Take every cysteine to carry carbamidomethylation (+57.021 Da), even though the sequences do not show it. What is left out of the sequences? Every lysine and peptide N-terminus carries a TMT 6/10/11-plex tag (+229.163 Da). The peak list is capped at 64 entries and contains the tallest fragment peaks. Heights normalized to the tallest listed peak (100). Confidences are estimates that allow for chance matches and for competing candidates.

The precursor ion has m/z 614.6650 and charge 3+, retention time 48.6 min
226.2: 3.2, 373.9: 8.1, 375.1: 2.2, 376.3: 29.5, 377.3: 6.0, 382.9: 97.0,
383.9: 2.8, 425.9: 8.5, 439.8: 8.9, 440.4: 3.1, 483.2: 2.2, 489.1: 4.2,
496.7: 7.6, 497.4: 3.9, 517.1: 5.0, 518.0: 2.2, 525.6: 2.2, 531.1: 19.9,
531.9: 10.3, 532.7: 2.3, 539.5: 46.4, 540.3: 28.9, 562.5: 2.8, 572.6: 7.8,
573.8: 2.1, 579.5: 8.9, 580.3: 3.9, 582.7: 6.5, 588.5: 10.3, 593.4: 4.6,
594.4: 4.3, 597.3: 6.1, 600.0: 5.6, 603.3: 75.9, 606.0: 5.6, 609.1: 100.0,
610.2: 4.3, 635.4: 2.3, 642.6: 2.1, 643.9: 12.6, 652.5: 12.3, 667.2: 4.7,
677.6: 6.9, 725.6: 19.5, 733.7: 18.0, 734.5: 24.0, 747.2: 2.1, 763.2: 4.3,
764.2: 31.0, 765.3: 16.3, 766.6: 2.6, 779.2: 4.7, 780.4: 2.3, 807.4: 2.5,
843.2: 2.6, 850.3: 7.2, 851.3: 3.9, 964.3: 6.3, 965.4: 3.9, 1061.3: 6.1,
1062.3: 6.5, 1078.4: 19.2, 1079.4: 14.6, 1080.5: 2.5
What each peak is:
mz,ion
376.3,y1 +K
539.5,y2 +Y
667.2,y3 +Q
764.2,y4 +P
382.9,y4(2+)
439.8,y5(2+) +N
496.7,y6(2+) +N
779.2,b5
850.3,b6 +A
425.9,b6(2+)
964.3,b7 +N
1078.4,b8 +N
588.5,b9(2+) +P
652.5,b10(2+) +Q
733.7,b11(2+) +Y
579.5,b9-H2O(2+) or b3
377.3,y1 iso1
765.3,y4 iso1
780.4,b5 iso1
851.3,b6 iso1
965.4,b7 iso1
1079.4,b8 iso1
Peptide call: DAYSLANNPQYK
ID confidence: 99%
Molecular formula: C77[13C]8H130N18[15N]2O25
Mass error: +0.4 ppm

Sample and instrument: Species sampled: Mus musculus. Digestion was done with trypsin. Dissociation method: CID. Low-resolution MS/MS; allow 0.5 m/z on fragment masses.